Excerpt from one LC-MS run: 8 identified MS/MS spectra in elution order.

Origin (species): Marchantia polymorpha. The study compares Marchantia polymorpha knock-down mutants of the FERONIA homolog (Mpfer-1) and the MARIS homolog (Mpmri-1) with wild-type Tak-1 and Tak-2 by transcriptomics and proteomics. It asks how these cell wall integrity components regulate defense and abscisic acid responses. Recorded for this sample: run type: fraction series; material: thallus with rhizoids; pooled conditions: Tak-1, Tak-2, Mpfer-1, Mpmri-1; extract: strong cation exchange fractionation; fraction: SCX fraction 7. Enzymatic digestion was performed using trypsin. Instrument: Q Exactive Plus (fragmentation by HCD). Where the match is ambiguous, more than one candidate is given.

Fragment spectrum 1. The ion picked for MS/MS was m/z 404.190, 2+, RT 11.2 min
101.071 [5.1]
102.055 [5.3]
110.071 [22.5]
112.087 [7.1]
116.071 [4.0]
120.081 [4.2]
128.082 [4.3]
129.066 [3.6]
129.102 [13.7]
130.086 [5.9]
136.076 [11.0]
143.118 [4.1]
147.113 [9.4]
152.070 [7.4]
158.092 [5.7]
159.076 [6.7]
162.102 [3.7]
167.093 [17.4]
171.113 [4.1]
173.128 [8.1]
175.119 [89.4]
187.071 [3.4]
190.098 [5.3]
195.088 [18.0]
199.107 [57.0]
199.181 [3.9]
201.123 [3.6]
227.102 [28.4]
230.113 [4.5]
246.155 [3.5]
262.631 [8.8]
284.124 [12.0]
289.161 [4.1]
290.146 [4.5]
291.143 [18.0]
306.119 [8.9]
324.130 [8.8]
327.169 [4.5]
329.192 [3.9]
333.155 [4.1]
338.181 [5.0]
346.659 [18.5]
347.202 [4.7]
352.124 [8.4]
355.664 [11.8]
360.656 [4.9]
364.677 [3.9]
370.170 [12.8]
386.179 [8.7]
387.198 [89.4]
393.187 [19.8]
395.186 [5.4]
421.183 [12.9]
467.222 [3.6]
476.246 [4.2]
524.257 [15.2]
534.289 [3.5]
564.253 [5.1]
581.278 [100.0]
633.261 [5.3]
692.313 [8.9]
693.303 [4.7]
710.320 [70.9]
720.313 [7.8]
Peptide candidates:
1. PEGHPDR | very strong
Assigned peaks:
101.071 [5.1] (unknown)
102.055 [5.3] (imm. E)
110.071 [22.5] (imm. H)
112.087 [7.1] (imm. R-NH3)
116.071 [4.0] (unknown)
120.081 [4.2] (unknown)
128.082 [4.3] (unknown)
129.066 [3.6] (unknown)
129.102 [13.7] (unknown)
130.086 [5.9] (unknown)
136.076 [11.0] (unknown)
143.118 [4.1] (unknown)
147.113 [9.4] (unknown)
152.070 [7.4] (unknown)
158.092 [5.7] (y1-NH3)
159.076 [6.7] (EG-CO internal)
162.102 [3.7] (unknown)
167.093 [17.4] (GH-CO internal)
171.113 [4.1] (unknown)
173.128 [8.1] (unknown)
175.119 [89.4] (y1)
187.071 [3.4] (EG internal)
190.098 [5.3] (unknown)
195.088 [18.0] (GH internal)
199.107 [57.0] (a2)
199.181 [3.9] (unknown)
201.123 [3.6] (unknown)
227.102 [28.4] (b2)
230.113 [4.5] (unknown)
246.155 [3.5] (unknown)
262.631 [8.8] (y4²⁺)
284.124 [12.0] (b3)
289.161 [4.1] (unknown)
290.146 [4.5] (y2)
291.143 [18.0] (y5²⁺)
306.119 [8.9] (EGH-H2O internal)
324.130 [8.8] (EGH internal)
327.169 [4.5] (unknown)
329.192 [3.9] (unknown)
333.155 [4.1] (unknown)
338.181 [5.0] (unknown)
346.659 [18.5] (y6-H2O²⁺)
347.202 [4.7] (unknown)
352.124 [8.4] (unknown)
355.664 [11.8] (y6²⁺)
360.656 [4.9] (unknown)
364.677 [3.9] (unknown)
370.170 [12.8] (y3-NH3)
386.179 [8.7] (unknown)
387.198 [89.4] (y3)
393.187 [19.8] (a4)
395.186 [5.4] (prec-H2O²⁺)
421.183 [12.9] (b4)
467.222 [3.6] (unknown)
476.246 [4.2] (unknown)
524.257 [15.2] (y4)
534.289 [3.5] (unknown)
564.253 [5.1] (y5-NH3)
581.278 [100.0] (y5)
633.261 [5.3] (b6)
692.313 [8.9] (y6-H2O)
693.303 [4.7] (unknown)
710.320 [70.9] (y6)
720.313 [7.8] (unknown)

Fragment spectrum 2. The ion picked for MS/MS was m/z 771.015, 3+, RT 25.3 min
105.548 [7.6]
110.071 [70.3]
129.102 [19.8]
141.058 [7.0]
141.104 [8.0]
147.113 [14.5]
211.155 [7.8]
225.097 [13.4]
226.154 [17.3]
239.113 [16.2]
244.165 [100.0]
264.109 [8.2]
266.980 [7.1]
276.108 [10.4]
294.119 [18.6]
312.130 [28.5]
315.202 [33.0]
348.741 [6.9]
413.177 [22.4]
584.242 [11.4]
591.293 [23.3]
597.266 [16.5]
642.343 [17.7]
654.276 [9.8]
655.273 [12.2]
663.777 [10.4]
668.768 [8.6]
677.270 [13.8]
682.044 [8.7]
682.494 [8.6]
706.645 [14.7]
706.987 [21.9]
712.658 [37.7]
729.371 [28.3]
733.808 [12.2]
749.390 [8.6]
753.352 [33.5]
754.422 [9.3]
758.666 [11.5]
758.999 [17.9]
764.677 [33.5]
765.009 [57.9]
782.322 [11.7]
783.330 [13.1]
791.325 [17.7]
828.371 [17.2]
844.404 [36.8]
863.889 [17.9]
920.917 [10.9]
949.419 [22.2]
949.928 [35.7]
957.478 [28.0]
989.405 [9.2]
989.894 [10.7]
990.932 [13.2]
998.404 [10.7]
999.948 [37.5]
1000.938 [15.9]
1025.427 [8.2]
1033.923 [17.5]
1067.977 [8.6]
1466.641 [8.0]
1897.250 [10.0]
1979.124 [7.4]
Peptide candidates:
1. SSHTGNAGASGSDSHLDSPTEAPK at M+1 | very strong
Assigned peaks:
105.548 [7.6] (unknown)
110.071 [70.3] (imm. H)
129.102 [19.8] (y1-H2O)
141.058 [7.0] (unknown)
141.104 [8.0] (unknown)
147.113 [14.5] (y1)
211.155 [7.8] (unknown)
225.097 [13.4] (SH internal)
226.154 [17.3] (y2-H2O)
239.113 [16.2] (HT internal)
244.165 [100.0] (y2)
264.109 [8.2] (unknown)
266.980 [7.1] (unknown)
276.108 [10.4] (unknown)
294.119 [18.6] (b3-H2O)
312.130 [28.5] (b3)
315.202 [33.0] (y3)
348.741 [6.9] (unknown)
413.177 [22.4] (b4)
584.242 [11.4] (b6)
591.293 [23.3] (y11²⁺)
597.266 [16.5] (unknown)
642.343 [17.7] (y6)
654.276 [9.8] (unknown)
655.273 [12.2] (b7)
663.777 [10.4] (unknown)
668.768 [8.6] (b15-NH3²⁺)
677.270 [13.8] (b15²⁺)
682.044 [8.7] (unknown)
682.494 [8.6] (unknown)
706.645 [14.7] (unknown)
706.987 [21.9] (unknown)
712.658 [37.7] (y22³⁺)
729.371 [28.3] (y7)
733.808 [12.2] (b16²⁺)
749.390 [8.6] (unknown)
753.352 [33.5] (unknown)
754.422 [9.3] (unknown)
758.666 [11.5] (unknown)
758.999 [17.9] (unknown)
764.677 [33.5] (prec-H2O³⁺)
765.009 [57.9] (prec-NH3³⁺)
782.322 [11.7] (b17-H2O²⁺)
783.330 [13.1] (b9)
791.325 [17.7] (b17²⁺)
828.371 [17.2] (y17²⁺)
844.404 [36.8] (y8)
863.889 [17.9] (y18²⁺)
920.917 [10.9] (y19²⁺)
949.419 [22.2] (y20²⁺)
949.928 [35.7] (y20²⁺ iso1)
957.478 [28.0] (y9)
989.405 [9.2] (b21-H2O²⁺)
989.894 [10.7] (b21-NH3²⁺)
990.932 [13.2] (y21-H2O²⁺)
998.404 [10.7] (b21²⁺)
999.948 [37.5] (y21²⁺)
1000.938 [15.9] (unknown)
1025.427 [8.2] (b22-NH3²⁺)
1033.923 [17.5] (b22²⁺)
1067.977 [8.6] (unknown)
1466.641 [8.0] (b16)
1897.250 [10.0] (unknown)
1979.124 [7.4] (unknown)

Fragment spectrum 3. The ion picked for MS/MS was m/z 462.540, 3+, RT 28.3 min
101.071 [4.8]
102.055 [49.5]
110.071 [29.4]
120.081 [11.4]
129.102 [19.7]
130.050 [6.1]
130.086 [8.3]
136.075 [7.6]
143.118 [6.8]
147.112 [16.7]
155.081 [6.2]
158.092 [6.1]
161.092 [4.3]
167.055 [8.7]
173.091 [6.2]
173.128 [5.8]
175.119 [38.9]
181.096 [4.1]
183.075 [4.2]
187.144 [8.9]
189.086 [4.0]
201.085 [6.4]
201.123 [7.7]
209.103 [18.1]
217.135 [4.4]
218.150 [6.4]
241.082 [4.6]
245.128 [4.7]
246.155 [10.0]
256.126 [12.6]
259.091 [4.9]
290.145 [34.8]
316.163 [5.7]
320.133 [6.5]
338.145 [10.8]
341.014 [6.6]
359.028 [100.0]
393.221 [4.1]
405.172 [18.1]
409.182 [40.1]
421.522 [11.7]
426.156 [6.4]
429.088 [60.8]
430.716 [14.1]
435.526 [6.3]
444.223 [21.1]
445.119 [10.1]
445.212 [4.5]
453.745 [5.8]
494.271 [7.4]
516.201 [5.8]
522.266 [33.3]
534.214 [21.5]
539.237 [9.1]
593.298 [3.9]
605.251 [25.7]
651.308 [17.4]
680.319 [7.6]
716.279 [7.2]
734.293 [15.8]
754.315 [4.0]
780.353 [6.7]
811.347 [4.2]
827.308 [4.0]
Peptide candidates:
1. HAEALEEAEDDR at M+1 | very strong
Assigned peaks:
101.071 [4.8] (unknown)
102.055 [49.5] (imm. E)
110.071 [29.4] (imm. H)
120.081 [11.4] (unknown)
129.102 [19.7] (unknown)
130.050 [6.1] (unknown)
130.086 [8.3] (unknown)
136.075 [7.6] (unknown)
143.118 [6.8] (unknown)
147.112 [16.7] (unknown)
155.081 [6.2] (unknown)
158.092 [6.1] (y1-NH3)
161.092 [4.3] (unknown)
167.055 [8.7] (unknown)
173.091 [6.2] (unknown)
173.128 [5.8] (unknown)
175.119 [38.9] (y1)
181.096 [4.1] (unknown)
183.075 [4.2] (unknown)
187.144 [8.9] (unknown)
189.086 [4.0] (unknown)
201.085 [6.4] (unknown)
201.123 [7.7] (unknown)
209.103 [18.1] (b2)
217.135 [4.4] (unknown)
218.150 [6.4] (unknown)
241.082 [4.6] (unknown)
245.128 [4.7] (unknown)
246.155 [10.0] (unknown)
256.126 [12.6] (unknown)
259.091 [4.9] (unknown)
290.145 [34.8] (y2)
316.163 [5.7] (unknown)
320.133 [6.5] (b3-H2O)
338.145 [10.8] (b3)
341.014 [6.6] (unknown)
359.028 [100.0] (unknown)
393.221 [4.1] (unknown)
405.172 [18.1] (y3)
409.182 [40.1] (b4)
421.522 [11.7] (unknown)
426.156 [6.4] (unknown)
429.088 [60.8] (unknown)
430.716 [14.1] (unknown)
435.526 [6.3] (unknown)
444.223 [21.1] (unknown)
445.119 [10.1] (unknown)
445.212 [4.5] (unknown)
453.745 [5.8] (unknown)
494.271 [7.4] (a5)
516.201 [5.8] (y4-H2O)
522.266 [33.3] (b5)
534.214 [21.5] (y4)
539.237 [9.1] (unknown)
593.298 [3.9] (unknown)
605.251 [25.7] (y5)
651.308 [17.4] (b6)
680.319 [7.6] (unknown)
716.279 [7.2] (y6-H2O)
734.293 [15.8] (y6)
754.315 [4.0] (unknown)
780.353 [6.7] (b7)
811.347 [4.2] (unknown)
827.308 [4.0] (unknown)

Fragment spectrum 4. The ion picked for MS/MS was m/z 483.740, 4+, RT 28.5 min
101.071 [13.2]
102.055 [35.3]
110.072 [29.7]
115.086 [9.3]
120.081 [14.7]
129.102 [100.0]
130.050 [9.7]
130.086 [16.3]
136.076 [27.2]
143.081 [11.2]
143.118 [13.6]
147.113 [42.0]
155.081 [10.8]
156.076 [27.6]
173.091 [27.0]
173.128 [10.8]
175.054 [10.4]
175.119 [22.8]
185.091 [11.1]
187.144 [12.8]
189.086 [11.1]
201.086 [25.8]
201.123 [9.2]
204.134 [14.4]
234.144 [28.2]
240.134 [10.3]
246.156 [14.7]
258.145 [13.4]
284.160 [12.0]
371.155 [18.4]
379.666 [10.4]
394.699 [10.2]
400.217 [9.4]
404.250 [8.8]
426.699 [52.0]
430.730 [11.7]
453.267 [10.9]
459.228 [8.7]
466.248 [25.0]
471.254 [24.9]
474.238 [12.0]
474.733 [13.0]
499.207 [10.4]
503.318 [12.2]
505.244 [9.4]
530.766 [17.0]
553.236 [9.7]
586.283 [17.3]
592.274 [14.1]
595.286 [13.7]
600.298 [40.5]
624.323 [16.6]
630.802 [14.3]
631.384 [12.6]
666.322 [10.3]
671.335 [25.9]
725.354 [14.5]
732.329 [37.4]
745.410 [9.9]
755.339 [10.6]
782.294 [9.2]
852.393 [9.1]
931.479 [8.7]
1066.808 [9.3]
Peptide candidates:
1. KAEAAEAAEEADNGAVKEK at M+1 | very strong
Assigned peaks:
101.071 [13.2] (unknown)
102.055 [35.3] (imm. E)
110.072 [29.7] (unknown)
115.086 [9.3] (unknown)
120.081 [14.7] (unknown)
129.102 [100.0] (y1-H2O)
130.050 [9.7] (unknown)
130.086 [16.3] (y1-NH3)
136.076 [27.2] (unknown)
143.081 [11.2] (unknown)
143.118 [13.6] (unknown)
147.113 [42.0] (y1)
155.081 [10.8] (unknown)
156.076 [27.6] (unknown)
173.091 [27.0] (unknown)
173.128 [10.8] (unknown)
175.054 [10.4] (unknown)
175.119 [22.8] (unknown)
185.091 [11.1] (unknown)
187.144 [12.8] (unknown)
189.086 [11.1] (unknown)
201.086 [25.8] (unknown)
201.123 [9.2] (unknown)
204.134 [14.4] (unknown)
234.144 [28.2] (unknown)
240.134 [10.3] (unknown)
246.156 [14.7] (unknown)
258.145 [13.4] (y2-H2O)
284.160 [12.0] (unknown)
371.155 [18.4] (unknown)
379.666 [10.4] (unknown)
394.699 [10.2] (unknown)
400.217 [9.4] (b4)
404.250 [8.8] (y3)
426.699 [52.0] (unknown)
430.730 [11.7] (y8²⁺)
453.267 [10.9] (unknown)
459.228 [8.7] (unknown)
466.248 [25.0] (y9²⁺)
471.254 [24.9] (b5)
474.238 [12.0] (unknown)
474.733 [13.0] (unknown)
499.207 [10.4] (unknown)
503.318 [12.2] (y4)
505.244 [9.4] (unknown)
530.766 [17.0] (y10²⁺)
553.236 [9.7] (unknown)
586.283 [17.3] (y11-H2O²⁺)
592.274 [14.1] (unknown)
595.286 [13.7] (y11²⁺)
600.298 [40.5] (b6)
624.323 [16.6] (unknown)
630.802 [14.3] (y12²⁺)
631.384 [12.6] (y6)
666.322 [10.3] (y13²⁺)
671.335 [25.9] (b7)
725.354 [14.5] (b8-NH3)
732.329 [37.4] (unknown)
745.410 [9.9] (y7)
755.339 [10.6] (b16-H2O²⁺)
782.294 [9.2] (unknown)
852.393 [9.1] (unknown)
931.479 [8.7] (y9)
1066.808 [9.3] (unknown)

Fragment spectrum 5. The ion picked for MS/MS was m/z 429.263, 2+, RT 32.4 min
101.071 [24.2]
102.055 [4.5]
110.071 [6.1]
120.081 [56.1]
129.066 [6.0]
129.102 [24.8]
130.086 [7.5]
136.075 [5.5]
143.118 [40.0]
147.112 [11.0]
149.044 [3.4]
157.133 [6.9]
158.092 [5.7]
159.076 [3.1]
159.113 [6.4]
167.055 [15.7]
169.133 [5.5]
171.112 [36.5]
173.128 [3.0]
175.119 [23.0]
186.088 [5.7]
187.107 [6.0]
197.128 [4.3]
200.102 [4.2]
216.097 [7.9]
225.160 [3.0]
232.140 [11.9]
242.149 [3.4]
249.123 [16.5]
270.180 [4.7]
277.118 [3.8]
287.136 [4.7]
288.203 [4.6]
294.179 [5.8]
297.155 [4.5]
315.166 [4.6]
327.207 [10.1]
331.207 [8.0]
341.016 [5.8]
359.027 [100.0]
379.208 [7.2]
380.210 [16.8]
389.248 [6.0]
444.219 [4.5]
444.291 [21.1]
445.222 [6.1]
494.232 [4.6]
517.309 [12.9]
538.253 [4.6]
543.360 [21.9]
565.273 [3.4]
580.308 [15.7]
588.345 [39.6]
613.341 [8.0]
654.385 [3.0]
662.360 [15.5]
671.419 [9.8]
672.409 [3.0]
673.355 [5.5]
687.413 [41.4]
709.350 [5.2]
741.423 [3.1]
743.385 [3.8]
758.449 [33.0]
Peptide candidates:
1. VAVAQTLR | very strong
Assigned peaks:
101.071 [24.2] (imm. Q)
102.055 [4.5] (unknown)
110.071 [6.1] (unknown)
120.081 [56.1] (unknown)
129.066 [6.0] (unknown)
129.102 [24.8] (unknown)
130.086 [7.5] (unknown)
136.075 [5.5] (unknown)
143.118 [40.0] (a2)
147.112 [11.0] (unknown)
149.044 [3.4] (unknown)
157.133 [6.9] (unknown)
158.092 [5.7] (y1-NH3)
159.076 [3.1] (unknown)
159.113 [6.4] (unknown)
167.055 [15.7] (unknown)
169.133 [5.5] (unknown)
171.112 [36.5] (b2)
173.128 [3.0] (unknown)
175.119 [23.0] (y1)
186.088 [5.7] (unknown)
187.107 [6.0] (unknown)
197.128 [4.3] (unknown)
200.102 [4.2] (unknown)
216.097 [7.9] (unknown)
225.160 [3.0] (unknown)
232.140 [11.9] (unknown)
242.149 [3.4] (AVA internal)
249.123 [16.5] (unknown)
270.180 [4.7] (b3)
277.118 [3.8] (unknown)
287.136 [4.7] (unknown)
288.203 [4.6] (y2)
294.179 [5.8] (unknown)
297.155 [4.5] (unknown)
315.166 [4.6] (unknown)
327.207 [10.1] (unknown)
331.207 [8.0] (unknown)
341.016 [5.8] (unknown)
359.027 [100.0] (unknown)
379.208 [7.2] (unknown)
380.210 [16.8] (unknown)
389.248 [6.0] (y3)
444.219 [4.5] (unknown)
444.291 [21.1] (unknown)
445.222 [6.1] (unknown)
494.232 [4.6] (unknown)
517.309 [12.9] (y4)
538.253 [4.6] (unknown)
543.360 [21.9] (unknown)
565.273 [3.4] (unknown)
580.308 [15.7] (unknown)
588.345 [39.6] (y5)
613.341 [8.0] (unknown)
654.385 [3.0] (unknown)
662.360 [15.5] (unknown)
671.419 [9.8] (unknown)
672.409 [3.0] (unknown)
673.355 [5.5] (unknown)
687.413 [41.4] (y6)
709.350 [5.2] (unknown)
741.423 [3.1] (y7-NH3)
743.385 [3.8] (unknown)
758.449 [33.0] (y7)

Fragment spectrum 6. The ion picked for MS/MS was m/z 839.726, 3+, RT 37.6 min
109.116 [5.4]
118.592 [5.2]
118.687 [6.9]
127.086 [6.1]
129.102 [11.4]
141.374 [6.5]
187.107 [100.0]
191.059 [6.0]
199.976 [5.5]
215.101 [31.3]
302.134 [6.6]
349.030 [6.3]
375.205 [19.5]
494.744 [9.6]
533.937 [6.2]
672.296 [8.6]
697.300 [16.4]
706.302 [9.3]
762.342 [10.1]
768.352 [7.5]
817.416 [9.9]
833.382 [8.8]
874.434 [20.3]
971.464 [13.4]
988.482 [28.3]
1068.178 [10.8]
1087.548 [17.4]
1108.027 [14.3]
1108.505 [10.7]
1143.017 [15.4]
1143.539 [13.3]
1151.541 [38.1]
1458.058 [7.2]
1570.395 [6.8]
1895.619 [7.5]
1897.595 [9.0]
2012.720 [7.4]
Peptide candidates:
1. DVSGSELNHSTNTSVNGEANKPMK at M+1 | strong
Assigned peaks:
109.116 [5.4] (unknown)
118.592 [5.2] (unknown)
118.687 [6.9] (unknown)
127.086 [6.1] (unknown)
129.102 [11.4] (y1-H2O)
141.374 [6.5] (unknown)
187.107 [100.0] (a2)
191.059 [6.0] (unknown)
199.976 [5.5] (unknown)
215.101 [31.3] (b2)
302.134 [6.6] (b3)
349.030 [6.3] (unknown)
375.205 [19.5] (y3)
494.744 [9.6] (y9²⁺)
533.937 [6.2] (unknown)
672.296 [8.6] (unknown)
697.300 [16.4] (unknown)
706.302 [9.3] (b14-H2O²⁺)
762.342 [10.1] (unknown)
768.352 [7.5] (unknown)
817.416 [9.9] (y7)
833.382 [8.8] (prec-H2O³⁺)
874.434 [20.3] (y8)
971.464 [13.4] (y18²⁺)
988.482 [28.3] (y9)
1068.178 [10.8] (unknown)
1087.548 [17.4] (y10)
1108.027 [14.3] (y21²⁺)
1108.505 [10.7] (unknown)
1143.017 [15.4] (y22-NH3²⁺)
1143.539 [13.3] (unknown)
1151.541 [38.1] (y22²⁺)
1458.058 [7.2] (unknown)
1570.395 [6.8] (unknown)
1895.619 [7.5] (unknown)
1897.595 [9.0] (unknown)
2012.720 [7.4] (unknown)

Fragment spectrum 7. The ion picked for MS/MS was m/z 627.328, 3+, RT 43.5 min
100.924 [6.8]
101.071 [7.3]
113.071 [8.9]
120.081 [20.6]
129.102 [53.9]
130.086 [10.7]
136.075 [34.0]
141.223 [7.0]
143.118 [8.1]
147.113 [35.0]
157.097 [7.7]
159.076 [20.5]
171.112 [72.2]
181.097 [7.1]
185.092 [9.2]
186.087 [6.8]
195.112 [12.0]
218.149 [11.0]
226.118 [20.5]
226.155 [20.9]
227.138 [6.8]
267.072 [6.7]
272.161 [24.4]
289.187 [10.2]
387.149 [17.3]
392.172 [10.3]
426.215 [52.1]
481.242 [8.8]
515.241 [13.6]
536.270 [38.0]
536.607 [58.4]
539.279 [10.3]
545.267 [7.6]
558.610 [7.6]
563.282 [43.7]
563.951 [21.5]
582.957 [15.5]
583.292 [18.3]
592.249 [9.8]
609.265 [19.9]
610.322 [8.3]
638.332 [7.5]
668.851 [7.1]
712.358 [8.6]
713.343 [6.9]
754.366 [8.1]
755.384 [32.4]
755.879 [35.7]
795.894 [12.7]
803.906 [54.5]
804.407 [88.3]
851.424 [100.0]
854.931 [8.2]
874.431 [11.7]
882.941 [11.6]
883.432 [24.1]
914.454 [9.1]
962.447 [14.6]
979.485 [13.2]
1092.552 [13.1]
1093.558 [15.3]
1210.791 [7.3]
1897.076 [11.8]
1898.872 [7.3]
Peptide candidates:
1. IGTPSSDKLQPQSSYAAK at M+2 | very strong
Assigned peaks:
100.924 [6.8] (unknown)
101.071 [7.3] (imm. Q)
113.071 [8.9] (unknown)
120.081 [20.6] (unknown)
129.102 [53.9] (y1-H2O)
130.086 [10.7] (y1-NH3)
136.075 [34.0] (imm. Y)
141.223 [7.0] (unknown)
143.118 [8.1] (a2)
147.113 [35.0] (y1)
157.097 [7.7] (PS-CO internal)
159.076 [20.5] (GT internal)
171.112 [72.2] (b2)
181.097 [7.1] (unknown)
185.092 [9.2] (PS internal)
186.087 [6.8] (unknown)
195.112 [12.0] (unknown)
218.149 [11.0] (y2)
226.118 [20.5] (QP internal)
226.155 [20.9] (unknown)
227.138 [6.8] (unknown)
267.072 [6.7] (unknown)
272.161 [24.4] (b3)
289.187 [10.2] (y3)
387.149 [17.3] (PSSD internal)
392.172 [10.3] (unknown)
426.215 [52.1] (y8²⁺)
481.242 [8.8] (y9-H2O²⁺)
515.241 [13.6] (PSSDK internal)
536.270 [38.0] (y15³⁺)
536.607 [58.4] (y15³⁺ iso1)
539.279 [10.3] (y5)
545.267 [7.6] (unknown)
558.610 [7.6] (unknown)
563.282 [43.7] (unknown)
563.951 [21.5] (unknown)
582.957 [15.5] (unknown)
583.292 [18.3] (unknown)
592.249 [9.8] (unknown)
609.265 [19.9] (unknown)
610.322 [8.3] (unknown)
638.332 [7.5] (unknown)
668.851 [7.1] (unknown)
712.358 [8.6] (unknown)
713.343 [6.9] (unknown)
754.366 [8.1] (y7)
755.384 [32.4] (y14²⁺)
755.879 [35.7] (unknown)
795.894 [12.7] (unknown)
803.906 [54.5] (y15²⁺)
804.407 [88.3] (y15²⁺ iso1)
851.424 [100.0] (y8)
854.931 [8.2] (unknown)
874.431 [11.7] (y17-NH3²⁺)
882.941 [11.6] (y17²⁺)
883.432 [24.1] (unknown)
914.454 [9.1] (unknown)
962.447 [14.6] (y9-NH3)
979.485 [13.2] (y9)
1092.552 [13.1] (y10)
1093.558 [15.3] (y10 iso1)
1210.791 [7.3] (unknown)
1897.076 [11.8] (unknown)
1898.872 [7.3] (unknown)

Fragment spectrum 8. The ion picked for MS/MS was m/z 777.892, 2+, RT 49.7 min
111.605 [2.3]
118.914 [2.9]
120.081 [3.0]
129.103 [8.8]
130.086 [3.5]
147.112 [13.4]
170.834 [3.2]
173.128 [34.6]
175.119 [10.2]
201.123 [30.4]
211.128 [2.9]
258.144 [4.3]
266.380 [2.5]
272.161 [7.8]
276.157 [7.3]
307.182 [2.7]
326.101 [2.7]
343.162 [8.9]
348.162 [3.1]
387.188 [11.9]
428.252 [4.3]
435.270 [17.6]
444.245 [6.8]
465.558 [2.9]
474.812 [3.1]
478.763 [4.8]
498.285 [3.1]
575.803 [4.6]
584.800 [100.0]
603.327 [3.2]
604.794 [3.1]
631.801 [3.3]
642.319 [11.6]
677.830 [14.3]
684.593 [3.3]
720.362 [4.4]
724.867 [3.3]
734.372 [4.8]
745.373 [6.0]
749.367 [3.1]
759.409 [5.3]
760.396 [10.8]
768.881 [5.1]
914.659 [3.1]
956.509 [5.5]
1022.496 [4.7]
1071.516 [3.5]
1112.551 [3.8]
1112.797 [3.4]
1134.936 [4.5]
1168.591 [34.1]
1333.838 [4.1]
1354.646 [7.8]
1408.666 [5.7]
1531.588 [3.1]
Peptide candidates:
1. SLADPDELRNPAEK | very strong
Assigned peaks:
111.605 [2.3] (unknown)
118.914 [2.9] (unknown)
120.081 [3.0] (unknown)
129.103 [8.8] (y1-H2O)
130.086 [3.5] (y1-NH3)
147.112 [13.4] (y1)
170.834 [3.2] (unknown)
173.128 [34.6] (a2)
175.119 [10.2] (unknown)
201.123 [30.4] (b2)
211.128 [2.9] (unknown)
258.144 [4.3] (y2-H2O)
266.380 [2.5] (unknown)
272.161 [7.8] (b3)
276.157 [7.3] (y2)
307.182 [2.7] (unknown)
326.101 [2.7] (unknown)
343.162 [8.9] (unknown)
348.162 [3.1] (unknown)
387.188 [11.9] (b4)
428.252 [4.3] (unknown)
435.270 [17.6] (unknown)
444.245 [6.8] (y4)
465.558 [2.9] (unknown)
474.812 [3.1] (unknown)
478.763 [4.8] (y8²⁺)
498.285 [3.1] (unknown)
575.803 [4.6] (y10-H2O²⁺)
584.800 [100.0] (y10²⁺)
603.327 [3.2] (unknown)
604.794 [3.1] (b11²⁺)
631.801 [3.3] (b12-NH3²⁺)
642.319 [11.6] (y11²⁺)
677.830 [14.3] (y12²⁺)
684.593 [3.3] (unknown)
720.362 [4.4] (unknown)
724.867 [3.3] (unknown)
734.372 [4.8] (y13²⁺)
745.373 [6.0] (unknown)
749.367 [3.1] (unknown)
759.409 [5.3] (unknown)
760.396 [10.8] (unknown)
768.881 [5.1] (prec-H2O²⁺)
914.659 [3.1] (unknown)
956.509 [5.5] (y8)
1022.496 [4.7] (unknown)
1071.516 [3.5] (unknown)
1112.551 [3.8] (unknown)
1112.797 [3.4] (unknown)
1134.936 [4.5] (unknown)
1168.591 [34.1] (y10)
1333.838 [4.1] (unknown)
1354.646 [7.8] (y12)
1408.666 [5.7] (b13)
1531.588 [3.1] (unknown)